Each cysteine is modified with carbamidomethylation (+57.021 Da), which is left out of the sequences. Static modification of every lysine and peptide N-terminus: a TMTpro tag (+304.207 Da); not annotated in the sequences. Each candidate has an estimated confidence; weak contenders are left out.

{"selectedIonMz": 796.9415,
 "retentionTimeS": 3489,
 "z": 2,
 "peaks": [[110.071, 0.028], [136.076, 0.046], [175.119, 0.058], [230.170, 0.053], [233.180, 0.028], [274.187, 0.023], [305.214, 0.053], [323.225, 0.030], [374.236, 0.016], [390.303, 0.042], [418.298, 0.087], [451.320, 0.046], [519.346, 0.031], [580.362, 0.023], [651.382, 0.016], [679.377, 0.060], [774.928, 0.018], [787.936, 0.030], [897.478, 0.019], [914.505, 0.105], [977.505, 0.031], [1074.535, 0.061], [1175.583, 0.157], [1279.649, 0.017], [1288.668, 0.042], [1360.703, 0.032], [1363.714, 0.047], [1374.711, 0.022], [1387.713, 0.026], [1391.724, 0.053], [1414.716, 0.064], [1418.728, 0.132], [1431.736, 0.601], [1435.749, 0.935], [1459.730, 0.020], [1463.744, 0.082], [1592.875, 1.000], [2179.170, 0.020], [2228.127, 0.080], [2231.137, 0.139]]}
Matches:
- LTCPSNLGTGLR | strong
Mods: only the fixed ones | Formula: C61[13C]7H118N18[15N]2O21S | Cleavages seen: 5 of 11 | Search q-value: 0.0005 | Peptide ends: one end was not made by the enzyme | Stretches of unproven order: P4-N6, L7-L11
Ions assigned: 175.119 y1, 305.214 whole tag, 390.303 a1, 418.298 b1, 519.346 b2, 651.382 a3, 679.377 b3, 787.936 prec-H2O 2+, 897.478 y9-NH3, 914.505 y9, 977.505 b6, 1074.535 y10, 1175.583 y11, 1592.875 prec

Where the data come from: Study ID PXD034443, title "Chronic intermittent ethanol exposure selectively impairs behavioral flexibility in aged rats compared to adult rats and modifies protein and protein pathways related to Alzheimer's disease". organism=Rattus norvegicus. The sample: material: hippocampus; time: aged (70 weeks old at start); tmt mix: ethanol gavage and water gavage rats; fraction: 10. enzyme=trypsin. Acquisition instrument: Q Exactive HF.